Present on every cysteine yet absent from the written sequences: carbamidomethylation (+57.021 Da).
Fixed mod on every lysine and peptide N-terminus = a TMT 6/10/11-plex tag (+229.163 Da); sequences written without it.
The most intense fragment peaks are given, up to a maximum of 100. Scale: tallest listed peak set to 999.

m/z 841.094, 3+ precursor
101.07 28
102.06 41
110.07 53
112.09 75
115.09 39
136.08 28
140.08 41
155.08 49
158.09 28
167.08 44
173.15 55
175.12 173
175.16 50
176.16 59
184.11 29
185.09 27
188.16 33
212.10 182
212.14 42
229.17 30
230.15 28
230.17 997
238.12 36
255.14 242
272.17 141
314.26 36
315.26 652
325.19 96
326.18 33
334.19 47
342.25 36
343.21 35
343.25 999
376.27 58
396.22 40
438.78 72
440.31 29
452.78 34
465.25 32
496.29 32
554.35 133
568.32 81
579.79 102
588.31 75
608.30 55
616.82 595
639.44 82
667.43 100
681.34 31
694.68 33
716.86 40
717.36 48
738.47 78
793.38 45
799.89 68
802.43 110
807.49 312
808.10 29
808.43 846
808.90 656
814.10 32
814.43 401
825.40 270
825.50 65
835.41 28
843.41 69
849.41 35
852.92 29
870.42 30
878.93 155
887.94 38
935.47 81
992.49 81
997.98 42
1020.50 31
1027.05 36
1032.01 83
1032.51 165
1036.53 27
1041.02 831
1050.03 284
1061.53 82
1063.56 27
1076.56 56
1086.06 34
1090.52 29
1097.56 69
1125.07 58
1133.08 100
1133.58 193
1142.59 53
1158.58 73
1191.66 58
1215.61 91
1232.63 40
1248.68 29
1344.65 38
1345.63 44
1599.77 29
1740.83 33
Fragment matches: E immonium (102.06) | R-NH3 immonium (112.09) | GP internal (155.08) | y1-NH3+ (158.09) | PS-H2O internal (167.08) | y1+ (175.12) | PN-CO internal (184.11) | PS internal (185.09) | PN internal (212.10) | intact tag (230.17) | y2-NH3+ (255.14) | y2+ (272.17) | a1+ (315.26) | PNL internal (325.19) | y3-NH3+ (326.18) | y3+ (343.21) | b1+ (343.25) | PNLA internal (396.22) | b2+ (440.31) | b3+ (554.35) | y6+ (568.32) | y11-NH3++ (579.79) | y11++ (588.31) | y12-NH3++ (608.30) | y12++ (616.82) | a4+ (639.44) | b4+ (667.43) | y13++ (681.34) | y14++ (716.86) | y14++ isotope (717.36) | b5+ (738.47) | y16-H2O++ (799.89) | b6-H3PO4+ (807.49) | precursor-H3PO4+++ (808.43) | y16++ (808.90) | y8+ (825.40) | precursor-NH3+++ (835.41) | y17-H3PO4++ (843.41) | y18-H3PO4++ (878.93) | y19-H3PO4++ (935.47) | y20-H3PO4++ (992.49) | y21-H3PO4++ (1041.02) | y10-NH3+ (1061.53) | b20-H3PO4++ (1076.56) | y11-NH3+ (1158.58) | b10-H3PO4+ (1191.66) | y12-NH3+ (1215.61) | y12+ (1232.63) | b11-H3PO4+ (1248.68) | y13-NH3+ (1344.65) | y16-NH3+ (1599.77)
Possible peptides:
#1 LPNLAS(ph)PSAEGPPRPCPGAAPR | near certain, 98%
Elemental formula: C103[13C]4H175N31[15N]O34PS | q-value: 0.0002 | Species: Rattus norvegicus | Residues whose order the peaks leave open: P7-S8, P12-R14, P15-C16, P17-A19

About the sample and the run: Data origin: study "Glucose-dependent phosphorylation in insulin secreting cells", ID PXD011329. Origin (species): Rattus norvegicus. Sample details: strain: INS-1E; material: cell lysate; medium: Krebs-Ringer bicarbonate HEPES buffer; extract: TiO2 phosphopeptide-enriched; multiplexed conditions: high glucose 16.7 mM and low glucose 2.5 mM at 5, 30 and 60 min. The peptides result from digestion with trypsin. Spectra from LTQ Orbitrap Elite.